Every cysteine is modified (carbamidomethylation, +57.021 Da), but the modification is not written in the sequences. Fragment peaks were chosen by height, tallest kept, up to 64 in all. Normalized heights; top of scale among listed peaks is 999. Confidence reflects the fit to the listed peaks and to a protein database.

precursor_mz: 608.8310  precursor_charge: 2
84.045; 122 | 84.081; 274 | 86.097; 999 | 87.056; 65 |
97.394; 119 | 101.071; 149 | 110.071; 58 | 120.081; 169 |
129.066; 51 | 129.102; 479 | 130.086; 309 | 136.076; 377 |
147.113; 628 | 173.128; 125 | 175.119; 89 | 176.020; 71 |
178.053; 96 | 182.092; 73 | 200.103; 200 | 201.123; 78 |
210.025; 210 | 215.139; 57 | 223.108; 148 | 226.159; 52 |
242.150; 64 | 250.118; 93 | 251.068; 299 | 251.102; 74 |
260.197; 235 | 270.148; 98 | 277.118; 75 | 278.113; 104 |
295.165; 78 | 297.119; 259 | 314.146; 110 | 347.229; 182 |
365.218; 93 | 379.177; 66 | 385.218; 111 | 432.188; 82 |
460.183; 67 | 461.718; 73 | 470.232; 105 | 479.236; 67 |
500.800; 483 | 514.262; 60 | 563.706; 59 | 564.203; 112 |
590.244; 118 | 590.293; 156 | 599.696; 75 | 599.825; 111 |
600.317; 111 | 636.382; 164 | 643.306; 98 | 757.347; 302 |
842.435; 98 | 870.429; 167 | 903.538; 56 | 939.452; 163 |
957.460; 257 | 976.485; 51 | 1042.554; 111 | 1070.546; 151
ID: RLDEENISLK (99%)
Mods: none
Elemental formula: C51H89N15O19
Precursor mass error: +1.3 ppm
Matched intensity: 53%
Source protein: Uncharacterized protein (PLOB_00015224, A0ABN8R568)
Position in protein: 1561-1570
Observed mass: 1215.647 Da
Peak identities:
84.045; 122 "E-H2O immonium" | 84.081; 274 "K-NH3 immonium" | 86.097; 999 "L/I immonium" | 87.056; 65 "N immonium" |
97.394; 119 "unassigned" | 101.071; 149 "unassigned" | 110.071; 58 "unassigned" | 120.081; 169 "unassigned" |
129.066; 51 "unassigned" | 129.102; 479 "y1-H2O" | 130.086; 309 "y1-NH3" | 136.076; 377 "unassigned" |
147.113; 628 "y1" | 173.128; 125 "int. IS-CO" | 175.119; 89 "unassigned" | 176.020; 71 "unassigned" |
178.053; 96 "unassigned" | 182.092; 73 "unassigned" | 200.103; 200 "unassigned" | 201.123; 78 "int. IS" |
210.025; 210 "unassigned" | 215.139; 57 "unassigned" | 223.108; 148 "unassigned" | 226.159; 52 "unassigned" |
242.150; 64 "unassigned" | 250.118; 93 "unassigned" | 251.068; 299 "unassigned" | 251.102; 74 "unassigned" |
260.197; 235 "y2" | 270.148; 98 "unassigned" | 277.118; 75 "unassigned" | 278.113; 104 "unassigned" |
295.165; 78 "unassigned" | 297.119; 259 "unassigned" | 314.146; 110 "unassigned" | 347.229; 182 "y3" |
365.218; 93 "unassigned" | 379.177; 66 "b6^2+" | 385.218; 111 "b3" | 432.188; 82 "unassigned" |
460.183; 67 "unassigned" | 461.718; 73 "unassigned" | 470.232; 105 "b8-H2O^2+" | 479.236; 67 "b8^2+" |
500.800; 483 "unassigned" | 514.262; 60 "b4" | 563.706; 59 "unassigned" | 564.203; 112 "unassigned" |
590.244; 118 "unassigned" | 590.293; 156 "unassigned" | 599.696; 75 "unassigned" | 599.825; 111 "p-H2O^2+" |
600.317; 111 "p-NH3^2+" | 636.382; 164 "unassigned" | 643.306; 98 "b5" | 757.347; 302 "b6" |
842.435; 98 "a7" | 870.429; 167 "b7" | 903.538; 56 "unassigned" | 939.452; 163 "b8-H2O" |
957.460; 257 "b8" | 976.485; 51 "unassigned" | 1042.554; 111 "a9" | 1070.546; 151 "b9"

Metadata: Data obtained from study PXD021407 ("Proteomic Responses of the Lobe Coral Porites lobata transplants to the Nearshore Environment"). The material is from Porites lobata. Recorded for this sample: material: coral fragment; extract: host S9 post-mitochondrial protein fraction, tryptic digest. Proteins were digested with trypsin. MS instrument: Q Exactive | fragmentation: HCD.